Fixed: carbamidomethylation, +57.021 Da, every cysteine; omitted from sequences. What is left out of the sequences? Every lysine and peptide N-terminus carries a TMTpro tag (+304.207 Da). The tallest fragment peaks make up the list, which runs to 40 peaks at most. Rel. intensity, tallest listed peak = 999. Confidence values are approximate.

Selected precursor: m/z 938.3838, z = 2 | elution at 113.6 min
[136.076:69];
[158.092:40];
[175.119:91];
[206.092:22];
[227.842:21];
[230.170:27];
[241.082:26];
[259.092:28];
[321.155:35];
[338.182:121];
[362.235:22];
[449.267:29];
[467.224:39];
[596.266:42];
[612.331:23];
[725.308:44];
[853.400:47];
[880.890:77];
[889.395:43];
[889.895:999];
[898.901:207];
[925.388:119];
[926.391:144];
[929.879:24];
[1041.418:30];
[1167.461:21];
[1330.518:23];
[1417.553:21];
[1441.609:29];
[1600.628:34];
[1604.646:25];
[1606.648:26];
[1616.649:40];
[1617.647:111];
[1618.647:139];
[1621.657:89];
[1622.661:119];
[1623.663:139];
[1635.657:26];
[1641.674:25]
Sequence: GSYGS(ph)DAEEEEYR (high, 99%)
Modifications: phosphorylation on S5; Chemical formula: C69[13C]7H112N17[15N]2O34P; Monoisotopic mass: 1874.7532 Da; Precursor mass error: -0.1 ppm; Share of listed intensity explained: 24%; Bonds covered: 9 of 12; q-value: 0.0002; Species: Homo sapiens; Observed mass: 1874.753 Da
Ions assigned:
[136.076:69] "imm(Y)";
[158.092:40] "y1-NH3";
[175.119:91] "y1";
[206.092:22] "unknown";
[227.842:21] "unknown";
[230.170:27] "unknown";
[241.082:26] "unknown";
[259.092:28] "unknown";
[321.155:35] "y2-NH3";
[338.182:121] "y2";
[362.235:22] "b1";
[449.267:29] "b2";
[467.224:39] "y3";
[596.266:42] "y4";
[612.331:23] "b3";
[725.308:44] "y5";
[853.400:47] "b6-H3PO4";
[880.890:77] "unknown";
[889.395:43] "prec-H3PO4 2+";
[889.895:999] "unknown";
[898.901:207] "unknown";
[925.388:119] "y7";
[926.391:144] "unknown";
[929.879:24] "unknown";
[1041.418:30] "unknown";
[1167.461:21] "unknown";
[1330.518:23] "unknown";
[1417.553:21] "unknown";
[1441.609:29] "unknown";
[1600.628:34] "unknown";
[1604.646:25] "unknown";
[1606.648:26] "unknown";
[1616.649:40] "unknown";
[1617.647:111] "unknown";
[1618.647:139] "unknown";
[1621.657:89] "unknown";
[1622.661:119] "unknown";
[1623.663:139] "unknown";
[1635.657:26] "unknown";
[1641.674:25] "unknown"

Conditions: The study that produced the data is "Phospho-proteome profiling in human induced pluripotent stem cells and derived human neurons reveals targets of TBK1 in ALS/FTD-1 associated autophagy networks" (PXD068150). Sampled organism(s): Homo sapiens. The sample: method: TMTpro 18-plex, Orbitrap HCD MS2. The enzyme used for digestion was trypsin. Fragment ions were generated by HCD.